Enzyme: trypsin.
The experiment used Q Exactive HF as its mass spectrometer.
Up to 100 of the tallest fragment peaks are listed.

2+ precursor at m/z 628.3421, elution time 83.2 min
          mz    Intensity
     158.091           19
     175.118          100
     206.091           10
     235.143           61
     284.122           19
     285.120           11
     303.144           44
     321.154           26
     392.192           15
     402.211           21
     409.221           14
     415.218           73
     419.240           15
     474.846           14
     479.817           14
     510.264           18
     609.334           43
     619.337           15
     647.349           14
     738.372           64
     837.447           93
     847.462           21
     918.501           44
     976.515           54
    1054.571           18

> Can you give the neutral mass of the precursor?
1254.670 Da, the result of (m/z minus 1.00728) times 2.

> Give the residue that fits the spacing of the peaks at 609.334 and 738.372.
The gap comes to 129.038. The residue that fits is glutamate (E), residue mass 129.043.

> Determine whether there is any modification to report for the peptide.
The answer is no.

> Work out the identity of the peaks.
158.091 → y1-NH3
175.118 → y1
235.143 → a2
321.154 → y2-NH3
392.192 → y3-NH3
402.211 → b3-NH3
409.221 → y3
419.240 → b3
510.264 → y4
609.334 → y5
619.337 → prec-H2O++
647.349 → b5
738.372 → y6
837.447 → y7
847.462 → b7
918.501 → b8
976.515 → y8-NH3

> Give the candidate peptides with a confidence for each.
#1 VYRVEVTAYR [high, 99%]